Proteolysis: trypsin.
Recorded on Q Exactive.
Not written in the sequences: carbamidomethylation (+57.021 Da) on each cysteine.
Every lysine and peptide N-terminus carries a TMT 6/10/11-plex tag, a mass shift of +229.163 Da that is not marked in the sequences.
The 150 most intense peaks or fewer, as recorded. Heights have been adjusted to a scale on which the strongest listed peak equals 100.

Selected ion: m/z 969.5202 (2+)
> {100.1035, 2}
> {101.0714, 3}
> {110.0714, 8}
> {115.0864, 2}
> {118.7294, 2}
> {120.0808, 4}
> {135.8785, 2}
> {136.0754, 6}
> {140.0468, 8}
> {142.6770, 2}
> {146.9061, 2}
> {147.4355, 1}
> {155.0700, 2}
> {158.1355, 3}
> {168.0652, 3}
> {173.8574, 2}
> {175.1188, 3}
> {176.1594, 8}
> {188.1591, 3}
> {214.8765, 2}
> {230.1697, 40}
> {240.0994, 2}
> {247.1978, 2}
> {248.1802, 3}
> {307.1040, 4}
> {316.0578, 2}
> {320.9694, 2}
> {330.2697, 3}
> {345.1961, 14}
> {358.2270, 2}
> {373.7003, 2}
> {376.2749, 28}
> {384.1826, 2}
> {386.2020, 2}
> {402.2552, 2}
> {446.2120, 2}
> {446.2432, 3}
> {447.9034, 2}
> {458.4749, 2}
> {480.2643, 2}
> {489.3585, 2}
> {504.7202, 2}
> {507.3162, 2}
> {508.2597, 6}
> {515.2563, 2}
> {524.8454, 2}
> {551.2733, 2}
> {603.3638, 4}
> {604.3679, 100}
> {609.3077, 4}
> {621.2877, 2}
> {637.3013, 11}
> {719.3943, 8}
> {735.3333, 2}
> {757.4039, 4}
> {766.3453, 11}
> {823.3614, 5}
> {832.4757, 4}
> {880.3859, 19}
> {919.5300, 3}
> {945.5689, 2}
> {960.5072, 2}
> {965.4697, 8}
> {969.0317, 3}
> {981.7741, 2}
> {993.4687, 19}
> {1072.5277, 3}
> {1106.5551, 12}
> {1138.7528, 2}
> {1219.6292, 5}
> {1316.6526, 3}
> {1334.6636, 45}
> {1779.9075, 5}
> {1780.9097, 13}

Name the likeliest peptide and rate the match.
- DYEEGGIILDPMK, firm, 99%

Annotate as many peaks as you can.
136.0754 Y immonium, 230.1697 whole tag, 345.1961 b1, 376.2749 y1, 480.2643 a2, 507.3162 y2, 508.2597 b2, 604.3679 y3, 609.3077 a3, 637.3013 b3, 719.3943 y4, 766.3453 b4, 823.3614 b5, 832.4757 y5, 880.3859 b6, 945.5689 y6, 960.5072 prec-H2O++, 965.4697 a7, 993.4687 b7, 1106.5551 b8, 1219.6292 b9, 1316.6526 b10-H2O, 1334.6636 b10

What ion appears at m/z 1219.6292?
The peak at m/z 1219.6292 comes from b9, that is, the first 9 residues (DYEEGGIIL), charge 1+.

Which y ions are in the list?
y1, y2, y3, y4, y5 and y6.